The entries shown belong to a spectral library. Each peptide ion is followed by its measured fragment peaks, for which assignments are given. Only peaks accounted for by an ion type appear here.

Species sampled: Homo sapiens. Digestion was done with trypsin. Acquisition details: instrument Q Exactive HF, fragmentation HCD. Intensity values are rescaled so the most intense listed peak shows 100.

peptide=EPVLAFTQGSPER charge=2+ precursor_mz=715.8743
x 101.072 | y 34 | id imm(Q)
x 120.081 | y 49 | id imm(F)
x 175.120 | y 83 | id y1
x 421.250 | y 56 | id b4-H2O
x 492.284 | y 33 | id b5-H2O
x 545.272 | y 32 | id y5
x 673.330 | y 28 | id y6
x 774.380 | y 63 | id y7
x 921.449 | y 100 | id y8
x 974.473 | y 29 | id y9-H2O
x 992.489 | y 91 | id y9
x 1105.563 | y 49 | id y10
ID confidence: confident